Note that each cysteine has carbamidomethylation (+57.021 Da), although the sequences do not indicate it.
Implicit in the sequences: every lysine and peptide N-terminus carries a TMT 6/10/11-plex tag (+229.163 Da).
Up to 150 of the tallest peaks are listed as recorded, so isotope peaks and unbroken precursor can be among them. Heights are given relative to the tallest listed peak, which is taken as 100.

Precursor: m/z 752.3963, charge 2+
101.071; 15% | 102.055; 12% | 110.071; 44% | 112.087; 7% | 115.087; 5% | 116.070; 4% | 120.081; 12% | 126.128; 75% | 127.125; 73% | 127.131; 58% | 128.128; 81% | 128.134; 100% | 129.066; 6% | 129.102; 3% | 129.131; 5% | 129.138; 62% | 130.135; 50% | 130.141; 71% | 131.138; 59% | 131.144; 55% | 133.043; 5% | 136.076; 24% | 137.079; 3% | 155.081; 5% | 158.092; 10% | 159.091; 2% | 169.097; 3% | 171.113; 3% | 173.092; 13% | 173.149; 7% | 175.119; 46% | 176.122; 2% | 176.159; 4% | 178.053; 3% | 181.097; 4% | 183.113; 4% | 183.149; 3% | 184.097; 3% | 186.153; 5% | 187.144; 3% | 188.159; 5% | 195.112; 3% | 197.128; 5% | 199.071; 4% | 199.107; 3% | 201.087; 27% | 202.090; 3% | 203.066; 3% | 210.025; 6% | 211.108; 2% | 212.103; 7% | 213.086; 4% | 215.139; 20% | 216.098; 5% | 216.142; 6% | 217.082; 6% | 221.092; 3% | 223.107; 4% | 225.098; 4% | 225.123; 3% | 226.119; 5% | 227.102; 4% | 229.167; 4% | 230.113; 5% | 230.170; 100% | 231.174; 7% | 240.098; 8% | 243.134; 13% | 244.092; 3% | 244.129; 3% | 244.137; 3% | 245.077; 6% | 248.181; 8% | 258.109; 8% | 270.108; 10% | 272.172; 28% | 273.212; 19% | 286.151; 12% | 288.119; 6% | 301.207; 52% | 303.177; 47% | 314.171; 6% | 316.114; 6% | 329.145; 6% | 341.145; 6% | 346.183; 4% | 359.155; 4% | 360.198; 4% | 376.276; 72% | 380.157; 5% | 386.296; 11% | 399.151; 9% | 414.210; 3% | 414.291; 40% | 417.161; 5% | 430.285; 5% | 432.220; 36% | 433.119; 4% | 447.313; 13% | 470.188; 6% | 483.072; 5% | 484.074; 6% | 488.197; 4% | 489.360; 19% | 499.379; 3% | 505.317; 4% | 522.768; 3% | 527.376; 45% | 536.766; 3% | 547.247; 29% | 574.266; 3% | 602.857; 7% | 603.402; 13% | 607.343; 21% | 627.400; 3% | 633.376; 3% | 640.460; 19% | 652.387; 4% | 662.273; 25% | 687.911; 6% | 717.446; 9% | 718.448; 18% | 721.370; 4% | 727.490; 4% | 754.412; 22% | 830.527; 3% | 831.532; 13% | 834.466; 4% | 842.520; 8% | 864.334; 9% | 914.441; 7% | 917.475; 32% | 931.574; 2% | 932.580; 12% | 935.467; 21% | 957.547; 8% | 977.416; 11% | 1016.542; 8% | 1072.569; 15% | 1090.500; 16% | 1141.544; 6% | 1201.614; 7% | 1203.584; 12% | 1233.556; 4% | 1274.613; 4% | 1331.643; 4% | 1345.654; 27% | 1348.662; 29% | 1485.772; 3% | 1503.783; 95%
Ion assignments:
m/z 175.119: y1 +R
m/z 303.177: y2 +Q
m/z 432.220: y3 +E
m/z 547.247: y4 +D
m/z 662.273: y5 +D
m/z 864.334: y7 +SD
m/z 977.416: y8 +I
m/z 1090.500: y9 +L
m/z 1203.584: y10 +I
m/z 301.207: b1 +A
m/z 414.291: b2 +I
m/z 527.376: b3 +L
m/z 640.460: b4 +I
m/z 727.490: b5 +S
m/z 842.520: b6 +D
m/z 957.547: b7 +D
m/z 1072.569: b8 +D
m/z 1201.614: b9 +E
m/z 158.092: y1-17
m/z 286.151: y2-17
m/z 414.210: y3-18
m/z 273.212: a1
m/z 386.296: a2
m/z 499.379: a3
m/z 1503.783: precursor
m/z 433.119: int(SDDD)
m/z 101.071: immonium Q
m/z 102.055: immonium E
m/z 112.087: immonium R-17
m/z 230.170: whole tag
m/z 126.128: reporter
m/z 127.125: reporter
m/z 127.131: reporter
m/z 128.128: reporter
m/z 128.134: reporter
m/z 129.131: reporter
m/z 129.138: reporter
m/z 130.135: reporter
m/z 130.141: reporter
m/z 131.138: reporter
m/z 131.144: reporter
m/z 176.122: y1 isotope
m/z 231.174: whole tag isotope
Likeliest peptide: AILISDDDEQR (confidence 99%)
Modified residues: only the fixed ones | Molecular formula: C60[13C]4H107N16[15N]O24 | Precursor error: +0.1 ppm | Explained intensity: 61% | Protein: Gasdermin-C (GSDMC, Q9BYG8) | Protein positions: 226-236 | Measured neutral mass: 1502.778 Da | Residues whose order the peaks leave open: none

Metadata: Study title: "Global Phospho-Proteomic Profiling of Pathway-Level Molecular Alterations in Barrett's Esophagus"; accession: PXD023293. Sample source (organism): Homo sapiens. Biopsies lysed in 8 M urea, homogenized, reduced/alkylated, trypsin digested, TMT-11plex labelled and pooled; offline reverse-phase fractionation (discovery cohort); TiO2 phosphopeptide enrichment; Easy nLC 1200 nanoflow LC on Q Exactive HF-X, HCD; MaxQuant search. Sample conditions: material: esophageal biopsy; multiplexed: Barrett's esophagus, paired adjacent normal and non-Barrett's control biopsies. Digestion was done with trypsin. Mass spectrometer: Q Exactive HF-X. Multiply charged fragments may be listed at their singly charged m/z, since the data were charge-deconvoluted.